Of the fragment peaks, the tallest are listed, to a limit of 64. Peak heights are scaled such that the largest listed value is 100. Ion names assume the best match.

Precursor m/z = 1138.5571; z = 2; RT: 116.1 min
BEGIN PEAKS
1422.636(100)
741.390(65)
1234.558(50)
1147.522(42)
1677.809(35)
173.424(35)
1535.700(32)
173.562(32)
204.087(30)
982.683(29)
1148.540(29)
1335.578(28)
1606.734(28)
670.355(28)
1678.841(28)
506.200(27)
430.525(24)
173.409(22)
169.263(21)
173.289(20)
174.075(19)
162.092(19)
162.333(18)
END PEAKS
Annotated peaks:
y11: 1147.522
y12: 1234.558
y14: 1422.636
y15: 1535.700
y17: 1677.809
b6: 670.355
b7: 741.390
Candidate: GLEWLAAISTSGGSTYYADSVK
Certainty: 90%
Molecular formula: C102H154N24O35; Calculated mass: 2275.1008 Da; Share of listed intensity explained: 46%; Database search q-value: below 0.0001; Neutral mass: 2275.100 Da

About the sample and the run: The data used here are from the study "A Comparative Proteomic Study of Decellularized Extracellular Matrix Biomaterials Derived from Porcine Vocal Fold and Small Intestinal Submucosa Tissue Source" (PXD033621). The origin of the sample is Sus scrofa. Recorded for this sample: material: vocal fold; treatment: native (not decellularized). Proteins were cut into peptides with trypsin. Measured on Orbitrap Fusion.